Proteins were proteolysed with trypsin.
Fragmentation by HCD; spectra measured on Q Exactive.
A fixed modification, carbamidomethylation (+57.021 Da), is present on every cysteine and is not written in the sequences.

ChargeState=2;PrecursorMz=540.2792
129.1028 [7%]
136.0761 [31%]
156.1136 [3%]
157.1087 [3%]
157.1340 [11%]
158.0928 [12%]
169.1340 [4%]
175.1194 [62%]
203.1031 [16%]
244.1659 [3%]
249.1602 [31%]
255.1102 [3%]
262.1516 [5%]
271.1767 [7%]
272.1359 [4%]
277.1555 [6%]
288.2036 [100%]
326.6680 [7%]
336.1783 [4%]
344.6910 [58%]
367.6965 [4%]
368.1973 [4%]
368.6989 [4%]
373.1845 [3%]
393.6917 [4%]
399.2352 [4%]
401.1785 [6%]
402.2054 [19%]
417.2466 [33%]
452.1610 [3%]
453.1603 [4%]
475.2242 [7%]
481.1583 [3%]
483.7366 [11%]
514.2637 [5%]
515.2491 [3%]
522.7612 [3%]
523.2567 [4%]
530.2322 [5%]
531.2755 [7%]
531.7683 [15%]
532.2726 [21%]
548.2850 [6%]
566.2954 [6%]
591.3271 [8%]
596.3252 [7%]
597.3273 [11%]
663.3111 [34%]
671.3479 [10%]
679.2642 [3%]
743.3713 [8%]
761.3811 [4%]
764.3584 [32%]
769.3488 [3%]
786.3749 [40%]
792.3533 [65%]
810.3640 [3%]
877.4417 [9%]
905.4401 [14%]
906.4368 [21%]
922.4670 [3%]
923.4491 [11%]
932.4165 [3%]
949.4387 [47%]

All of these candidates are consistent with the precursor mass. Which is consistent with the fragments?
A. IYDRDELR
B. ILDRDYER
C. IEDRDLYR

Choice A, IYDRDELR.

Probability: 0.99
Assigned peaks:
mz,ion
136.0761,imm(Y)
157.1087,y1-H2O
158.0928,y1-NH3
175.1194,y1
249.1602,a2
271.1767,y2-NH3
272.1359,internal DR
277.1555,b2
288.2036,y2
336.1783,y5-NH3^2
344.6910,y5^2
393.6917,y6-NH3^2
399.2352,y3-H2O
401.1785,internal RDE
402.2054,y6^2
417.2466,y3
475.2242,y7-NH3^2
483.7366,y7^2
514.2637,y4-H2O
515.2491,y4-NH3
531.2755,p-H2O^2
531.7683,p-NH3^2
532.2726,y4
548.2850,b4
663.3111,b5
671.3479,y5-NH3
764.3584,a6
786.3749,y6-NH3
792.3533,b6
877.4417,a7
905.4401,b7
949.4387,y7-NH3